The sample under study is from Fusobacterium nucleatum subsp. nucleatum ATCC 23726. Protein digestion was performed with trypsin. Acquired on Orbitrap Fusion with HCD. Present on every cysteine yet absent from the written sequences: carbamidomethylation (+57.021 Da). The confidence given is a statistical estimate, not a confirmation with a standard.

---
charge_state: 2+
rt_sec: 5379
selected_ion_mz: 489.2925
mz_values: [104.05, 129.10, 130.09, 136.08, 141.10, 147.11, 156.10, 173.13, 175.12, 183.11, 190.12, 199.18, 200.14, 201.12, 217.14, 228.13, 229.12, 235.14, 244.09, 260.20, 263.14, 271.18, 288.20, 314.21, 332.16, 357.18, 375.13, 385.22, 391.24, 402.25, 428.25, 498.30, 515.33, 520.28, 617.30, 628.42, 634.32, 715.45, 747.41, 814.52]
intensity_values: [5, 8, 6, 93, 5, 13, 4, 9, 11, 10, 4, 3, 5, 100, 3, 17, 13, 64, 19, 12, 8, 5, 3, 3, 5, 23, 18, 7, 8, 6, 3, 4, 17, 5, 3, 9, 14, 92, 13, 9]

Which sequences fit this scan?
YVSILNLR (prob. 99%)

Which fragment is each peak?
| m/z | ion |
|---|---|
| 201.12 | int SI |
| 136.08 | immonium Y |
| 715.45 | y6 |
| 235.14 | a2 |
| 228.13 | int LN |
| 515.33 | y4 |
| 175.12 | y1 |
| 183.11 | int SI-H2O |
| 814.52 | y7 |
| 628.42 | y5 |
| 173.13 | int SI-CO |
| 263.14 | b2 |
| 385.22 | y3-NH3 |
| 402.25 | y3 |
| 271.18 | y2-NH3 |
| 332.16 | b3-H2O |
| 200.14 | int LN-CO |
| 498.30 | y4-NH3 |
| 428.25 | int SILN |
| 314.21 | int SIL |
| 288.20 | y2 |

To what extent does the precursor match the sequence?
By calculation the m/z is 489.2926, which means an error of -0.1 ppm.

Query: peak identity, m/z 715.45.
The peak at m/z 715.45 comes from y6, that is, the last 6 residues (SILNLR), charge 1+.

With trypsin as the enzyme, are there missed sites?
The peptide contains none.